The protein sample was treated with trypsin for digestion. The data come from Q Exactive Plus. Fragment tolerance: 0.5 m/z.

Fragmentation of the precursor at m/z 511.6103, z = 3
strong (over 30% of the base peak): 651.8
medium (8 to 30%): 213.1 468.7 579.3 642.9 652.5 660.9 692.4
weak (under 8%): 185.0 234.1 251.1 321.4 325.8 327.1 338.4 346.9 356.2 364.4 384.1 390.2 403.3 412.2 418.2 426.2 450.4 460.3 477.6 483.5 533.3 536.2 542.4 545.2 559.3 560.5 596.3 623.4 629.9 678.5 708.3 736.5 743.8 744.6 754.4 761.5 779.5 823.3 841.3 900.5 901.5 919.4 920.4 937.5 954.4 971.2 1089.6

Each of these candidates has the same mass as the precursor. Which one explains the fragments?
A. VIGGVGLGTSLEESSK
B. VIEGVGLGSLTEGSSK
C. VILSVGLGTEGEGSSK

A. Matches among the b and y ions: 18 for A, 5 for B and 8 for C.

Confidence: 0.99
Fragment matches: b2+ (213.1), y3+ (321.4), y6++ (346.9), b5+ (426.2), y4+ (450.4), b12++ (542.4), y5+ (579.3), b7+ (596.3), y14-H2O++ (651.8), y14++ (660.9), y6+ (692.4), y7+ (779.5), b10+ (841.3), y9+ (937.5), y11-H2O+ (1089.6)